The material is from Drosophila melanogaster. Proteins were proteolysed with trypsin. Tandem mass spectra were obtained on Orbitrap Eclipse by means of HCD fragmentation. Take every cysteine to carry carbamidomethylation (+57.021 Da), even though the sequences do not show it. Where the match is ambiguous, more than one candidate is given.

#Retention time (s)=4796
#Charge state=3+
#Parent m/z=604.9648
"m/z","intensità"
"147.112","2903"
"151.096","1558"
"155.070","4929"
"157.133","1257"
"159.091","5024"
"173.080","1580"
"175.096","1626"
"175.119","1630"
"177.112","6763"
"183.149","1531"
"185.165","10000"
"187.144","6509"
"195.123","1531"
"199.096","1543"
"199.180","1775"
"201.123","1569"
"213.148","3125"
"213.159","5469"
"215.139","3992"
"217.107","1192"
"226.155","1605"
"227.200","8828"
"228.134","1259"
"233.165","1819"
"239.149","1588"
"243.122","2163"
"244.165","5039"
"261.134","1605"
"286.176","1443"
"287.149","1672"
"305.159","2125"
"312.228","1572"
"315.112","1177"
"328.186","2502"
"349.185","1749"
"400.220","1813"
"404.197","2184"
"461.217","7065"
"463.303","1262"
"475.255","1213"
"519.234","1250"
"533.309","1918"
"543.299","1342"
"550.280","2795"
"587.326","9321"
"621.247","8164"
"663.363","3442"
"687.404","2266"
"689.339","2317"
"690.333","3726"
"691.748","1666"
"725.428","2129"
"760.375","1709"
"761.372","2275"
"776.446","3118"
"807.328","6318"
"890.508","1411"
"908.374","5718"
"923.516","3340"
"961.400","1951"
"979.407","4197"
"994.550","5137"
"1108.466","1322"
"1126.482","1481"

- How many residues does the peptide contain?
  Residue count: 15.

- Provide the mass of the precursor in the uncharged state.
  1811.873 Da; that is (m/z − 1.00728) times 3.

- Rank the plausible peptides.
  LVVLDFFATWCGPCK
Probability correct: 95%
Alternatives: none close

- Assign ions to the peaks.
  147.112: y1+, 404.197: y3+, 461.217: y4+, 621.247: y5+, 807.328: y6+, 908.374: y7+, 979.407: y8+, 1126.482: y9+, 213.159: b2+, 312.228: b3+, 687.404: b6+, 961.400: y8-H2O+, 1108.466: y9-H2O+, 185.165: a2+, 315.112: int CGP, 328.186: int VLD, 475.255: int VLDF, 159.091: imm(W)

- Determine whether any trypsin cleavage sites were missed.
  No site was missed.